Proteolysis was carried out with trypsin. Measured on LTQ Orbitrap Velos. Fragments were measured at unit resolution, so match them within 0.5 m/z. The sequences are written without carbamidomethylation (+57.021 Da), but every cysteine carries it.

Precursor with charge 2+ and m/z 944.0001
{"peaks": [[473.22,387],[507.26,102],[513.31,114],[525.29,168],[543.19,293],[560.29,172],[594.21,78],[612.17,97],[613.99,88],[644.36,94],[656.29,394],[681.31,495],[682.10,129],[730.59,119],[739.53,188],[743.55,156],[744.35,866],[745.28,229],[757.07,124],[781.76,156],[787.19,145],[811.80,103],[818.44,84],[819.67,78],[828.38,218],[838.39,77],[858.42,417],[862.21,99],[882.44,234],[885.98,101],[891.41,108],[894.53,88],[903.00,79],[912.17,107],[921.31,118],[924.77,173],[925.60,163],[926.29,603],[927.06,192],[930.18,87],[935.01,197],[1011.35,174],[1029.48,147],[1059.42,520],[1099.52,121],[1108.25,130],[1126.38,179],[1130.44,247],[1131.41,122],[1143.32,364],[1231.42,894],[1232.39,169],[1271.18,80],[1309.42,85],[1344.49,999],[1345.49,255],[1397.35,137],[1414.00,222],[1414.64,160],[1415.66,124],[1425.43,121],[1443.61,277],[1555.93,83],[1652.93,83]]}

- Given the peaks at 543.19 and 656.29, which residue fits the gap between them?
  Spacing 113.10 -> leucine or isoleucine (L/I), residue mass 113.08.

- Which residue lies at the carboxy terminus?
  Lysine [K].

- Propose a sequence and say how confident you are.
  VTDKVLTANSNPSSPSAAK
Reliability: firm

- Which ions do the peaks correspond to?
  {"473.22": "y_5", "560.29": "y_6", "744.35": "y_8", "858.42": "y_9", "1059.42": "y_11", "1130.44": "y_12", "1231.42": "y_13", "1344.49": "y_14", "1443.61": "y_15", "894.53": "y_18²⁺", "543.19": "b_5", "656.29": "b_6", "828.38": "b_8", "1029.48": "b_10", "1143.32": "b_11", "1414.64": "b_14", "525.29": "b_5-H2O", "1011.35": "b_10-H2O", "1126.38": "b_11-NH3", "935.01": "p-H2O²⁺", "745.28": "y_8 isotope", "1131.41": "y_12 isotope", "1232.39": "y_13 isotope", "1345.49": "y_14 isotope", "1415.66": "b_14 isotope"}